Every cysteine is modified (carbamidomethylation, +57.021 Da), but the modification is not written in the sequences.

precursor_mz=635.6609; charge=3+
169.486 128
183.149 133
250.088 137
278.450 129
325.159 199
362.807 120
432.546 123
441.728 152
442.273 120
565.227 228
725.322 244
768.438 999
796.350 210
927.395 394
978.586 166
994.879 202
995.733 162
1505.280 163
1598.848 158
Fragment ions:
725.32: y6
768.44: b7
796.35: y7
927.40: y8
978.59: b9
Rank 1: KGWSVPLPIMANSDFSR
Confidence in the match: 90%
Modifications: none; Explained intensity: 48%; Bonds covered: 4 of 16; From protein: Large ribosomal subunit protein uL4 (rpl-4, O02056); Location: 275-291; Precursor neutral mass: 1903.961 Da

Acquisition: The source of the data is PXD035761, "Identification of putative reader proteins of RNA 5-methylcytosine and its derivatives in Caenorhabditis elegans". The sample was sourced from Caenorhabditis elegans. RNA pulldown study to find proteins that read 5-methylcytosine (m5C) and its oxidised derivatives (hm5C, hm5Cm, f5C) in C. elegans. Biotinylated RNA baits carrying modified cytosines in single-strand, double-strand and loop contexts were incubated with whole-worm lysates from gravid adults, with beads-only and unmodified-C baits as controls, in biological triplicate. Experimental condition: material: whole worm lysate, RNA bait pulldown; time: gravid adult; medium: NGM plates with E. coli HB101. Cleaved with trypsin. Acquisition was done on Q Exactive. Note that fragments of known charge are reported as if singly charged.